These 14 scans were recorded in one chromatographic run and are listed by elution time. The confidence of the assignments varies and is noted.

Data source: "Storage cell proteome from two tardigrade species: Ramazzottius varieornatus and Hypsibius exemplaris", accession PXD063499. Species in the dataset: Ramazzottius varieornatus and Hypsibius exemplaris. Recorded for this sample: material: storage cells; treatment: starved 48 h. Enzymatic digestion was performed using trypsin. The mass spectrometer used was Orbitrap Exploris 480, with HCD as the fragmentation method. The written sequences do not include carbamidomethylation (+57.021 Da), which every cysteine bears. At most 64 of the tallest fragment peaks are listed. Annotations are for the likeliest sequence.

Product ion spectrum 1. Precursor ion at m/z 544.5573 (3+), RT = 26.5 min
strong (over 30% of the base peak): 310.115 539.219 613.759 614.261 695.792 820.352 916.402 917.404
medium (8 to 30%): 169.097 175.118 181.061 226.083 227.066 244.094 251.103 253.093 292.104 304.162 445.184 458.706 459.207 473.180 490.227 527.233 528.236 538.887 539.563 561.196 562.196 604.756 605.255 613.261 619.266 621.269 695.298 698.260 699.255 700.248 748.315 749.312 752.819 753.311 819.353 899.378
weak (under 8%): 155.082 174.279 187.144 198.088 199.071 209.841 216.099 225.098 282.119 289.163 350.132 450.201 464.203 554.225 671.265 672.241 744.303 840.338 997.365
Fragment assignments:
175.118 y_1 +R
304.162 y_2 +E
490.227 y_4 +GE
619.266 y_5 +E
748.315 y_6 +E
819.353 y_7 +A
916.402 y_8 +P
458.706 y_8 2+
527.233 y_9 2+ +H
613.261 y_11 2+ +GD
244.094 b_2 +QD
899.378 y_8-NH3
604.756 y_11-NH3 2+
226.083 b_2-H2O
227.066 b_2-NH3
561.196 b_5-H2O
698.260 b_6-H2O
216.099 a_2
538.887 p-NH3 3+
310.115 int GDH
473.180 int YGDH
Top hit: QDYGDHPAEEGEER - 99%

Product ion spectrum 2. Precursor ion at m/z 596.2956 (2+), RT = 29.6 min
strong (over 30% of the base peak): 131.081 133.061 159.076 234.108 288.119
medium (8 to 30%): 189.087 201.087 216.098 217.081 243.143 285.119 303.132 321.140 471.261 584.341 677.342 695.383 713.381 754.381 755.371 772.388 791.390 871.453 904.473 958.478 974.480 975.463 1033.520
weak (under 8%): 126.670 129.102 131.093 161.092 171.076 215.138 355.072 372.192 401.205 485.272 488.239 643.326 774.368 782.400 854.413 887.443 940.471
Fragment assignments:
791.390 y_7
904.473 y_8 +L
1033.520 y_9 +E
159.076 b_2 +AS
288.119 b_3 +E
401.205 b_4 +L
772.388 b_7 +KDQ
129.102 y_1-H2O
774.368 y_7-NH3
887.443 y_8-NH3
754.381 b_7-H2O
131.081 a_2
189.087 int SE-CO
217.081 int SE
485.272 int LKDQ
Top hit: ASELKDQASDK - 55%

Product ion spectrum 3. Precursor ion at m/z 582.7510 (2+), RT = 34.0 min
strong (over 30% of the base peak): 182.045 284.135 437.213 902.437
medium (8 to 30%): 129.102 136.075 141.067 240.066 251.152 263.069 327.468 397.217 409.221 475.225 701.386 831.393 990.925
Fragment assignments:
475.225 y_5
831.393 y_8 +DQL
902.437 y_9 +A
263.069 b_2 +DM[Oxidation]
Top hit: DM[Oxidation]ADQLGEGGR - 90%

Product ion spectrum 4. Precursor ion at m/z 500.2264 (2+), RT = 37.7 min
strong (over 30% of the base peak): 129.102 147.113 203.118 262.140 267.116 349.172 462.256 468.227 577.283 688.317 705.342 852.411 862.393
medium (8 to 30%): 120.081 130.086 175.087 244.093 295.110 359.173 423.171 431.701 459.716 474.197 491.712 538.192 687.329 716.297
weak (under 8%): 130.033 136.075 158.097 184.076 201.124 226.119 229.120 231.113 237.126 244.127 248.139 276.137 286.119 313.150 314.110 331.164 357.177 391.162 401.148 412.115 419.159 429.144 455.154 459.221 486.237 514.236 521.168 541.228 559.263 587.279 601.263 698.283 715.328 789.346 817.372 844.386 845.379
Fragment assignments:
147.113 y_1 +K
262.140 y_2 +D
349.172 y_3 +S
462.256 y_4 +I
577.283 y_5 +D
705.342 y_6 +Q
852.411 y_7 +F
295.110 b_2 +M[Oxidation]F
423.171 b_3 +Q
538.192 b_4 +D
129.102 y_1-H2O
130.086 y_1-NH3
244.127 y_2-H2O
331.164 y_3-H2O
687.329 y_6-H2O
688.317 y_6-NH3
231.113 b_2-CH4SO
359.173 b_3-CH4SO
474.197 b_4-CH4SO
521.168 b_4-NH3
587.279 b_5-CH4SO
789.346 b_7-CH4SO
267.116 a_2
468.227 p-CH4SO 2+
491.712 p-NH3 2+
201.124 int IS
229.120 int DI
244.093 int QD
248.139 int FQ-CO
276.137 int FQ
357.177 int QDI
391.162 int FQD
120.081 F immonium
Top hit: M[Oxidation]FQDISDK - 99%

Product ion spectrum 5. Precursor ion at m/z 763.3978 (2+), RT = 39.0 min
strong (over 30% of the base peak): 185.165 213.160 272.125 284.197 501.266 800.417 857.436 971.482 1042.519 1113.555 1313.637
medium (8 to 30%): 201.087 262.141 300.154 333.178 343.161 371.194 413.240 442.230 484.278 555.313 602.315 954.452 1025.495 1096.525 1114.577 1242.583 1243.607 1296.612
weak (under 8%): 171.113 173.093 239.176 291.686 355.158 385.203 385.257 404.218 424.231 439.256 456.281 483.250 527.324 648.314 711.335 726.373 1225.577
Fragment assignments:
262.141 y_2 +DK
333.178 y_3 +A
404.218 y_4 +A
501.266 y_5 +P
602.315 y_6 +T
800.417 y_8 +PT
857.436 y_9 +G
971.482 y_10 +N
1042.519 y_11 +A
1113.555 y_12 +A
1313.637 y_14 +AE
213.160 b_2 +IV
284.197 b_3 +A
413.240 b_4 +E
484.278 b_5 +A
555.313 b_6 +A
726.373 b_8 +NG
954.452 y_10-NH3
1025.495 y_11-NH3
1096.525 y_12-NH3
1225.577 y_13-NH3
1296.612 y_14-NH3
648.314 y_14-H2O 2+
185.165 a_2
456.281 a_5
171.113 int VA
173.093 int AE-CO
201.087 int AE
272.125 int AEA
300.154 int VAE
343.161 int AEAA
371.194 int VAEA
Top hit: IVAEAANGPTTPAADK - 99%

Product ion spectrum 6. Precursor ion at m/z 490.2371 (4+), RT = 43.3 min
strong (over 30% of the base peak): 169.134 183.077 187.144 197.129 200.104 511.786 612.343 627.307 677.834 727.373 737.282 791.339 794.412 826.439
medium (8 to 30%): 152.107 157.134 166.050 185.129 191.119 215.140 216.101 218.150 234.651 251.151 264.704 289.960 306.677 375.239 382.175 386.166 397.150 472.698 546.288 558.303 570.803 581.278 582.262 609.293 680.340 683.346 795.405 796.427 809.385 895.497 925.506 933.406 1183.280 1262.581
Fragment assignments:
218.150 y_2 +AK
234.651 y_4 2+ +HI
612.343 y_6 +GS
306.677 y_6 2+
727.373 y_7 +D
826.439 y_8 +V
925.506 y_9 +V
511.786 y_10 2+ +P
200.104 b_2 +AQ
183.077 b_2-NH3
Top hit: AQM[Oxidation]GM[Oxidation]HFTPVVDGSHIAK - 90%
Likely co-fragmented peptide: LTNEDVLHGENVK (3+, m/z 489.92): b_2 215.140, y_5 546.288, y_6 683.346, y_7 796.427, y_8 895.497

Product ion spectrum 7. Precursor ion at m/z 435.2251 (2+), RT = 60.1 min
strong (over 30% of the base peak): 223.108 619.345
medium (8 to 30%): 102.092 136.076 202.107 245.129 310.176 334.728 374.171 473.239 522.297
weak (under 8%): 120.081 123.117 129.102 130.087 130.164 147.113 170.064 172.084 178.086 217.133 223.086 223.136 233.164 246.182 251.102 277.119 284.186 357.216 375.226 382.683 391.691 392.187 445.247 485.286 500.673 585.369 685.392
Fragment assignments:
147.113 y_1 +K
246.182 y_2 +V
375.226 y_3 +E
522.297 y_4 +F
619.345 y_5 +P
310.176 y_5 2+
251.102 b_2 +SY
129.102 y_1-H2O
130.087 y_1-NH3
357.216 y_3-H2O
223.108 a_2
217.133 int PF-CO
245.129 int PF
277.119 int FE
374.171 int PFE
473.239 int PFEV
120.081 F immonium
136.076 Y immonium
Top hit: SYPFEVK - 90%

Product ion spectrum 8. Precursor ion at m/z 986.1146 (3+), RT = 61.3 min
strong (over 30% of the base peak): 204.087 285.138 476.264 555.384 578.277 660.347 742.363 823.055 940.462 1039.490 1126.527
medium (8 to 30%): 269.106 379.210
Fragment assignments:
578.277 y_5
1039.490 y_10
1126.527 y_11 +S
285.138 b_2 +FH
742.363 b_6
Top hit: FHTDIQVNMDASAGNTQSSSSTVSQSEK - 60%

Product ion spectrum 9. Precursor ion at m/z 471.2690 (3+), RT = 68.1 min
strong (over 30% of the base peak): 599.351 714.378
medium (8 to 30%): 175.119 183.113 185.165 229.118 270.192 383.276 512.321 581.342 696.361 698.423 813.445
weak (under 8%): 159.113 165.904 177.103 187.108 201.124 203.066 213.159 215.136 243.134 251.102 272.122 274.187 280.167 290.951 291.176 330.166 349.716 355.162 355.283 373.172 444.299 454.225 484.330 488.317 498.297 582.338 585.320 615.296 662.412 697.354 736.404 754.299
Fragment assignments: none made
Top hit: no confident match

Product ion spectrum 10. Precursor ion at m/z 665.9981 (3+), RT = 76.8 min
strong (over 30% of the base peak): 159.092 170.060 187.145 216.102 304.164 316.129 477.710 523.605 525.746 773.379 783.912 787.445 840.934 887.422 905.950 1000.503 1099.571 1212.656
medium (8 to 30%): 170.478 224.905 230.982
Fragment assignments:
304.164 y_2 +ER
773.379 y_6
887.422 y_7 +N
1000.503 y_8 +I
1099.571 y_9 +V
1212.656 y_10 +L
783.912 y_13 2+ +PEQ
840.934 y_14 2+ +N
316.129 b_2 +WE
159.092 W immonium
Top hit: WENPEQLVINPDKEER - 99%

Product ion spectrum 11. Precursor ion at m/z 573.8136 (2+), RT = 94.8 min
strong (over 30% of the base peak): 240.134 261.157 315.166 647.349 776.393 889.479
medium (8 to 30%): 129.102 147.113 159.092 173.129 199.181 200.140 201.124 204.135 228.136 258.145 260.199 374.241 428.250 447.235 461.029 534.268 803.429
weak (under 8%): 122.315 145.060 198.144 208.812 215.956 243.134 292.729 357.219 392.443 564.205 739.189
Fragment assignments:
147.113 y_1 +K
204.135 y_2 +G
261.157 y_3 +G
447.235 y_4 +W
534.268 y_5 +S
647.349 y_6 +L
776.393 y_7 +E
889.479 y_8 +L
145.060 b_2 +GS
258.145 b_3 +L
129.102 y_1-H2O
240.134 b_3-H2O
173.129 int SL-CO
201.124 int SL
243.134 int LE
159.092 W immonium
Top hit: GSLLELSWGGK - 99%

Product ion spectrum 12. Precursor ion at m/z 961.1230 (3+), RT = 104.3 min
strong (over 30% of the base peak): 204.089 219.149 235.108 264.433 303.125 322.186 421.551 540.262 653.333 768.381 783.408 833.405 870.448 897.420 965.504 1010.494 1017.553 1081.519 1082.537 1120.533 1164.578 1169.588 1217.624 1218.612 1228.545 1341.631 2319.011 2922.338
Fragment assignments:
322.186 y_2 +FR
540.262 y_4 +AM[Oxidation]
653.333 y_5 +I
768.381 y_6 +D
897.420 y_7 +E
1010.494 y_8 +L
1081.519 y_9 +A
1228.545 y_10 +M[Oxidation]
783.408 b_8
870.448 b_9 +S
1169.588 b_12 +IGE
1341.631 b_14 +DG
833.405 y_7-CH4SO
965.504 b_10-H2O
219.149 a_2
Top hit: FVGSHVGVSIGEDGPSQM[Oxidation]ALEDIAM[Oxidation]FR - 90%

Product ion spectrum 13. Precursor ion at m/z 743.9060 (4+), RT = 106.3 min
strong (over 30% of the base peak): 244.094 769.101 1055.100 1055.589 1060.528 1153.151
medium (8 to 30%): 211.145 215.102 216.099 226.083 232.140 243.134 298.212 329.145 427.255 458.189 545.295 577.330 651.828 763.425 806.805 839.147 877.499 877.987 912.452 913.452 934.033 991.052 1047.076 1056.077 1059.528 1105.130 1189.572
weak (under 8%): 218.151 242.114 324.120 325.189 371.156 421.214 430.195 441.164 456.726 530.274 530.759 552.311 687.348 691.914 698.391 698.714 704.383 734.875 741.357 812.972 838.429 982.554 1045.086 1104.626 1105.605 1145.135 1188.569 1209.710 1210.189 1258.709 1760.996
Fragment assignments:
218.151 y_2 +AK
545.295 y_5 +PTE
691.914 y_12 2+
812.972 y_14 2+ +EI
877.499 y_15 2+ +E
934.033 y_16 2+ +I
991.052 y_17 2+ +N
1055.100 y_18 2+ +Q
1104.626 y_19 2+ +V
1153.151 y_20 2+ +P
769.101 y_20 3+
1209.710 y_21 2+ +L
806.805 y_21 3+
839.147 y_22 3+ +P
215.102 b_2 +DV
329.145 b_3 +N
458.189 b_4 +E
982.554 y_17-NH3 2+
441.164 b_4-NH3
430.195 a_4
211.145 int PL
216.099 int NE-CO
226.083 int NE-H2O
243.134 int IE
244.094 int NE
325.189 int PVQ
1105.130 y_19 2+ isotope
Top hit: DVNEPLPVQNIEEINRVLNIKPTEAK - 99%

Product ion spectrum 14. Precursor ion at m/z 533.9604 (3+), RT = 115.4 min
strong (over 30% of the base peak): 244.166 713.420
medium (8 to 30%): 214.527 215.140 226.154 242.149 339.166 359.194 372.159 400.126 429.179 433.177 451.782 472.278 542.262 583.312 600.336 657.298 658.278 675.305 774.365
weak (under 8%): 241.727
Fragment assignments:
244.166 y_2 +PK
359.194 y_3 +D
472.278 y_4 +I
600.336 y_5 +Q
713.420 y_6 +L
675.305 b_6
774.365 b_7 +V
226.154 y_2-H2O
583.312 y_5-NH3
372.159 b_3-H2O
429.179 b_4-H2O
542.262 b_5-H2O
657.298 b_6-H2O
215.140 a_2
242.149 int LQ
433.177 int M[Oxidation]GLD
Top hit: EIM[Oxidation]GLDVLLQIDPK - 99%